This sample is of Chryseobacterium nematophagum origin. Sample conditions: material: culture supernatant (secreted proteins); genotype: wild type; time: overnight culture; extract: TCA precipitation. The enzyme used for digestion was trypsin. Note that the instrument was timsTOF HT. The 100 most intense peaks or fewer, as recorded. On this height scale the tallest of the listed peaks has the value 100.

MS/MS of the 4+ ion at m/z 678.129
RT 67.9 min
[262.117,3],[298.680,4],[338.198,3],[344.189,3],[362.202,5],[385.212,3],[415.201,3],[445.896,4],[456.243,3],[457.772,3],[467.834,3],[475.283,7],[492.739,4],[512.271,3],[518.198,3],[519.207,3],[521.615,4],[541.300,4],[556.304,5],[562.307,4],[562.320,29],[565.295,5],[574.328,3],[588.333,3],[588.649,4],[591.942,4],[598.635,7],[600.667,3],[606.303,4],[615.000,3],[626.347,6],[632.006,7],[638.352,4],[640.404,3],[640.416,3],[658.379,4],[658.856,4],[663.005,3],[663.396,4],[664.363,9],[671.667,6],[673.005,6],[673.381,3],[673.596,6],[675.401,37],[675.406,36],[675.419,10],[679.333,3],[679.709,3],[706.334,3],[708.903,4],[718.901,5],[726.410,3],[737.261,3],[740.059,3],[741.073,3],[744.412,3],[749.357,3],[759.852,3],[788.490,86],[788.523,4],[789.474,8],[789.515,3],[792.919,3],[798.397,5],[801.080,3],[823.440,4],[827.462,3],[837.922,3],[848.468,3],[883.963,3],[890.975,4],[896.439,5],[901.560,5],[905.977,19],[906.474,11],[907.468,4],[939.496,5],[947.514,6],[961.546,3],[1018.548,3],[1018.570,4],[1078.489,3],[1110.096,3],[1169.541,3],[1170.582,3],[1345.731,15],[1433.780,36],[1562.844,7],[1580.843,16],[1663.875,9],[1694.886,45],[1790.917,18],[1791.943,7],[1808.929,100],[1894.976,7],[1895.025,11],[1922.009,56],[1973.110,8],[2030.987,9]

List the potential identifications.
1. VKVEAIGEAHIQASFNNIIISLTNK | very strong

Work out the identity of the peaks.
{"362.202": "y3", "475.283": "y4", "562.320": "y5", "675.406": "y6", "788.490": "y7", "901.560": "y8", "1562.844": "y14", "640.404": "b6", "574.328": "b11^2", "638.352": "b12^2", "1433.780": "b14", "1580.843": "b15", "1694.886": "b16", "1808.929": "b17", "1922.009": "b18", "344.189": "y3-H2O", "658.379": "y6-NH3", "1345.731": "y12-H2O", "673.381": "y12-H2O^2", "708.903": "y13-H2O^2", "1790.917": "b17-H2O", "896.439": "b17-NH3^2", "262.117": "int FN"}

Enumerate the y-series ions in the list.
y3, y4, y5, y6, y7, y8 and y14.

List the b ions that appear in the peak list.
b6, b11, b12, b14, b15, b16, b17 and b18.

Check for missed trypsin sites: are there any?
Missed cleavage count: 1; located after K2.